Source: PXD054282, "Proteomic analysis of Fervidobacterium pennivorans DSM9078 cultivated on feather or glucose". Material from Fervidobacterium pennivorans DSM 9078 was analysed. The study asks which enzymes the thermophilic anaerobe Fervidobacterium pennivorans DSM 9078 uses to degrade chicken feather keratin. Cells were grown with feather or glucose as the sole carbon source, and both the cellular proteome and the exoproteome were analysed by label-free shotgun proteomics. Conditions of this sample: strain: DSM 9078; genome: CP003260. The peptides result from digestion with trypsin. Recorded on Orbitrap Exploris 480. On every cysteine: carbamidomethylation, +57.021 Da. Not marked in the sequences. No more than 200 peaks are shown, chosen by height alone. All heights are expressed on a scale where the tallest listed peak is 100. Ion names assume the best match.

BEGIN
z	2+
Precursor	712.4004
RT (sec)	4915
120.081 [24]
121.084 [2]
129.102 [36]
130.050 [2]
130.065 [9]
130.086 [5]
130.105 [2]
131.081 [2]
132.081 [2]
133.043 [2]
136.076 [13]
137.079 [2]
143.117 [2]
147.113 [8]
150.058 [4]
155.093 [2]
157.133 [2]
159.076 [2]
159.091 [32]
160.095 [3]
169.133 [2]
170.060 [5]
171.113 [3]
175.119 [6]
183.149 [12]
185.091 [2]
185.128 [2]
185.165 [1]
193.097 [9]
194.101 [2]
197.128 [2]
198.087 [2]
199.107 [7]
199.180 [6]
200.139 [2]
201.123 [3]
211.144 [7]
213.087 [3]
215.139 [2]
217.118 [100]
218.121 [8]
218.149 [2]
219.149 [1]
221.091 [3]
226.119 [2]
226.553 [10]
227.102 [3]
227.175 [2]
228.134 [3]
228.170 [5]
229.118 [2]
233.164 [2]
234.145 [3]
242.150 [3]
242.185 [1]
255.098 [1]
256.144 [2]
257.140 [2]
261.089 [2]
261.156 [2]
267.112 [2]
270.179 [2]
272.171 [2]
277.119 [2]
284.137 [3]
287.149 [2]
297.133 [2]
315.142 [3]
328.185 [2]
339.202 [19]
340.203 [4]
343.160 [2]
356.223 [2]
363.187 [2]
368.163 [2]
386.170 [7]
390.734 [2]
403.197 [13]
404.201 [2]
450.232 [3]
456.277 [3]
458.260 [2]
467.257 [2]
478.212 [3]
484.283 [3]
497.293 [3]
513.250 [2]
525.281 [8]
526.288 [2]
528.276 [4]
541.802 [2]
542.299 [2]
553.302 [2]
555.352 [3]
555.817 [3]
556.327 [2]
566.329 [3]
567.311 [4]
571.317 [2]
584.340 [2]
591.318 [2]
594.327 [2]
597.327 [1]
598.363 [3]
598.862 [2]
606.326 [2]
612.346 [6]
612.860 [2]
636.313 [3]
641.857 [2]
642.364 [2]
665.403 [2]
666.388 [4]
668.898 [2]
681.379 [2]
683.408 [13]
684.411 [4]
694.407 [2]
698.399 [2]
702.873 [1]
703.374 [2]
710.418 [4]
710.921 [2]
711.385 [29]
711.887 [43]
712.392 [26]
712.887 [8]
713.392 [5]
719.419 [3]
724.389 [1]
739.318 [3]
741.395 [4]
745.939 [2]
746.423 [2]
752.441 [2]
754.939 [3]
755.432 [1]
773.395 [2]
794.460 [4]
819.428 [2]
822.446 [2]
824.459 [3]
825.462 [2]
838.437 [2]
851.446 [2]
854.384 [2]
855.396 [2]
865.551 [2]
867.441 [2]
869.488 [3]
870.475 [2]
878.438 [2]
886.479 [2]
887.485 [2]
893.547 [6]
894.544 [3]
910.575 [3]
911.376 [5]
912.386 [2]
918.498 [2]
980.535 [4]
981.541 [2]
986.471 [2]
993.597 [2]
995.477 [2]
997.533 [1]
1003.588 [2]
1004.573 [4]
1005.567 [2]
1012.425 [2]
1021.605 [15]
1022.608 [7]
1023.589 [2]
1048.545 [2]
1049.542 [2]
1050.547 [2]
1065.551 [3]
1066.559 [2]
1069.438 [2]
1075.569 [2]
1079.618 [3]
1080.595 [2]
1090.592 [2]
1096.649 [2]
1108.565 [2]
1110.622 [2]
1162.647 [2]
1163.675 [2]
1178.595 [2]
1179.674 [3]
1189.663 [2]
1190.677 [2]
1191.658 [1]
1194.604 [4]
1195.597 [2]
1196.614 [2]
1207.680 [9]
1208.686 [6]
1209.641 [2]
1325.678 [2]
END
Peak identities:
y2	217.118
y3	403.197
y6	741.395
b2	228.170
b4	456.277
b5	555.352
b6	683.408
b7++	390.734
b8	893.547
b9	1021.605
b10	1207.680
y2-H2O	199.107
y4-H2O	513.250
y7-H2O	851.446
b2-NH3	211.144
b6-H2O	665.403
b6-NH3	666.388
b9-H2O	1003.588
b9-NH3	1004.573
b10-H2O	1189.663
a8	865.551
internal IDV	328.185
internal QPL	339.202
internal DVQ	343.160
internal QPLQ	467.257
internal PLQW	525.281
imm. W	159.091
imm. W isotope	160.095
y2 isotope	218.121
internal QPL isotope	340.203
y3 isotope	404.201
internal PLQW isotope	526.288
b6 isotope	684.411
b8 isotope	894.544
b9 isotope	1022.608
b10-H2O isotope	1190.677
b10 isotope	1208.686
Possible identities:
* VKIDVQPLQWPT - near certain, 99%
Elemental formula: C67H106N16O18
Mass error: -0.6 ppm
Explained intensity: 35%
Backbone bonds with an ion: 8 of 11
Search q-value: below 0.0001
Organism: Fervidobacterium pennivorans
Measured neutral mass: 1422.786 Da
Peptide ends: one end was not made by the enzyme
Residues whose order the peaks leave open: V1-K2, I3-D4, P11-T12